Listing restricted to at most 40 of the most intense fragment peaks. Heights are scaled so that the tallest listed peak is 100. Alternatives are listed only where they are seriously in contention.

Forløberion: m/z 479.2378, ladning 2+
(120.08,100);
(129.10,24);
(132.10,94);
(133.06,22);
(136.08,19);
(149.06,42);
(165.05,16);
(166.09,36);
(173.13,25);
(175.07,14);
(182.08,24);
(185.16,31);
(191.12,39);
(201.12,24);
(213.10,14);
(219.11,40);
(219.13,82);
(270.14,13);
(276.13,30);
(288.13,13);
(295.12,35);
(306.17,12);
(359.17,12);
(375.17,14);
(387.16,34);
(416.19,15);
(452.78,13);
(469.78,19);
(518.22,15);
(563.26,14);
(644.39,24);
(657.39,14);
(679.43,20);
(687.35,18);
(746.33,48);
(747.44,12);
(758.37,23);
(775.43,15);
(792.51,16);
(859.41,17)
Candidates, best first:
1. FAFQSASSL	confident
Modifications: none
Formula: C44H64N10O14
Calculated monoisotopic mass: 956.4603 Da
Cleavages seen: 4 of 8
Source protein: Meiosis regulator and mRNA stability factor 1 (MARF1, Q9Y4F3)
Observed mass: 956.461 Da
Residues whose order the peaks leave open: F1-A2, F3-A6
Annotation:
(120.08,100) = F immonium;
(129.10,24) = unknown;
(132.10,94) = y1;
(133.06,22) = unknown;
(136.08,19) = unknown;
(149.06,42) = unknown;
(165.05,16) = unknown;
(166.09,36) = unknown;
(173.13,25) = unknown;
(175.07,14) = unknown;
(182.08,24) = unknown;
(185.16,31) = unknown;
(191.12,39) = a2;
(201.12,24) = y2-18;
(213.10,14) = unknown;
(219.11,40) = b2;
(219.13,82) = y2;
(270.14,13) = unknown;
(276.13,30) = unknown;
(288.13,13) = unknown;
(295.12,35) = unknown;
(306.17,12) = y3;
(359.17,12) = unknown;
(375.17,14) = unknown;
(387.16,34) = unknown;
(416.19,15) = unknown;
(452.78,13) = unknown;
(469.78,19) = unknown;
(518.22,15) = unknown;
(563.26,14) = b5-18;
(644.39,24) = unknown;
(657.39,14) = unknown;
(679.43,20) = unknown;
(687.35,18) = unknown;
(746.33,48) = unknown;
(747.44,12) = unknown;
(758.37,23) = unknown;
(775.43,15) = unknown;
(792.51,16) = unknown;
(859.41,17) = unknown

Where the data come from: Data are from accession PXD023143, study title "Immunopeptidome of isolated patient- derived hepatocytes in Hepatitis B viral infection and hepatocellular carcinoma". Source species: Homo sapiens. Sample conditions: extract: HLA-I bound peptides (immunoprecipitation). The samples were not digested with a protease. MS/MS on Orbitrap Fusion Lumos, fragmentation by HCD.